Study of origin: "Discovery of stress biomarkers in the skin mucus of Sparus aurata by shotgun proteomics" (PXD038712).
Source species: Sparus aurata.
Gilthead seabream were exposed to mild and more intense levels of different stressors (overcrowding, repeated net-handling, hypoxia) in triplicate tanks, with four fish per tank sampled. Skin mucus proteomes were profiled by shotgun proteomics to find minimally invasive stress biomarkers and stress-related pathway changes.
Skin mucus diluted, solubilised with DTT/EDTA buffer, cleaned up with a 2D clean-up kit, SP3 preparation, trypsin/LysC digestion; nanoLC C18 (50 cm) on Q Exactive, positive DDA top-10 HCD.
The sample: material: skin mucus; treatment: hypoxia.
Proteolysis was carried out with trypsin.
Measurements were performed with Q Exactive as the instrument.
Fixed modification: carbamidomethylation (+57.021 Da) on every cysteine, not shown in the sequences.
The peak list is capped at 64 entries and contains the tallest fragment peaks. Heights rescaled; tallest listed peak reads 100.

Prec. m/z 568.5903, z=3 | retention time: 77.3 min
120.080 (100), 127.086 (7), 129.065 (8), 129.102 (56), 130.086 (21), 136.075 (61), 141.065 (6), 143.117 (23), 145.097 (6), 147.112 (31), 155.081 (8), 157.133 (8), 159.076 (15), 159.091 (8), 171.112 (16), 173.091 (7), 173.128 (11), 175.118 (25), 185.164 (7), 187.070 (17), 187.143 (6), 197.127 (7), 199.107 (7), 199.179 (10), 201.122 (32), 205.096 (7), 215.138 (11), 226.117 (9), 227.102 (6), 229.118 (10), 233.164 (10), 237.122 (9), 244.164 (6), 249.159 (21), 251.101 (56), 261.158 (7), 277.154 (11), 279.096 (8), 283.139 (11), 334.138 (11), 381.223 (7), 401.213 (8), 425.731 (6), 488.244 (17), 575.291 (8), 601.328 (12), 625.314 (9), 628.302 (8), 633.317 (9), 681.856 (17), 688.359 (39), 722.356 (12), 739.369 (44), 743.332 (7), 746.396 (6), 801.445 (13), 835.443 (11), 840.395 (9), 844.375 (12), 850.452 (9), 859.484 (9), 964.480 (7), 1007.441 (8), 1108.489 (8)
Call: DYFGLTYTDSHEQK (near certain)
Calculated mass: 1702.7475 Da
Intensity explained: 38%
Cleavages seen: 7 of 13
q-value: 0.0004
Taxon: Sparus aurata
Measured neutral mass: 1702.749 Da
Fragment matches: 120.080 = imm. F, 129.102 = y1-H2O, 130.086 = y1-NH3, 136.075 = imm. Y, 147.112 = y1, 251.101 = a2, 279.096 = b2, 628.302 = y5, 743.332 = y6, 844.375 = y7, 1007.441 = y8, 1108.489 = y9